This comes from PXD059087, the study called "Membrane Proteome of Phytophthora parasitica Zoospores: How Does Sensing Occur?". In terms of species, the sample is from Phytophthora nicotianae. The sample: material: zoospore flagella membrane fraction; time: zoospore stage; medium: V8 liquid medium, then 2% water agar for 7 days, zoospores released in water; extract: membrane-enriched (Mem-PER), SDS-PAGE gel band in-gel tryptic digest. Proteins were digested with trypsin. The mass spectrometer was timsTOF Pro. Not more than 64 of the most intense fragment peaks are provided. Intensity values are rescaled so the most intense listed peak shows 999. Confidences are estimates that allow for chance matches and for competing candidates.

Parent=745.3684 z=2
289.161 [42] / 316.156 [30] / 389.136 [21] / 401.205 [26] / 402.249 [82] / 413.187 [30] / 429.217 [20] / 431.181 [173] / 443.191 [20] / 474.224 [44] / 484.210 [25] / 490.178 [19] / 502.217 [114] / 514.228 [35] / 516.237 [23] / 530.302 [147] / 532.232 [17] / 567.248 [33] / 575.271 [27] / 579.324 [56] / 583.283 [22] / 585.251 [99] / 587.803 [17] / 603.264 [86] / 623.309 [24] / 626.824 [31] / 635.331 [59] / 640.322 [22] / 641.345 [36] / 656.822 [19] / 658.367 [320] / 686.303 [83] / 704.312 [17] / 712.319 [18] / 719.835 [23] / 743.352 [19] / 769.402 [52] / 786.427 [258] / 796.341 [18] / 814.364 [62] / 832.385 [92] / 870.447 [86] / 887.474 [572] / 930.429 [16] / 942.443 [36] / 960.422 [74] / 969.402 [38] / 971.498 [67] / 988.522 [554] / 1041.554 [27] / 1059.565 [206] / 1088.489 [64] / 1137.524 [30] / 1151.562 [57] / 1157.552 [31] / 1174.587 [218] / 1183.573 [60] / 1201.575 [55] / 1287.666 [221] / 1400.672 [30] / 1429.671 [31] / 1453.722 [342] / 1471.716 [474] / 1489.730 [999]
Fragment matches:
y2	289.161
b3	316.156
int LDAT	401.205
y3	402.249
b4	431.181
a5	474.224
b5-H2O	484.210
b5	502.217
y4	530.302
a6	575.271
b6-H2O	585.251
y10^2+	587.803
b6	603.264
y11-H2O^2+	635.331
y5-NH3	641.345
y5	658.367
b7-H2O	686.303
b7	704.312
y6-NH3	769.402
y6	786.427
b8-H2O	814.364
y7-NH3	870.447
y7	887.474
b9	960.422
y8-NH3	971.498
y8	988.522
y9-H2O	1041.554
y9	1059.565
b10	1088.489
y10-NH3	1157.552
y10	1174.587
b11-H2O	1183.573
b11	1201.575
y11	1287.666
prec	1489.730
Ranking:
#1 SDLDATTQQQLNR	99%
Mods: none | Calculated mass: 1488.7168 Da | Error: +3.6 ppm | Bonds covered: 10 of 12 | Taxon: Phytophthora nicotianae | Observed mass: 1488.722 Da | Residues the ladder does not order: S1-D2, N12-R13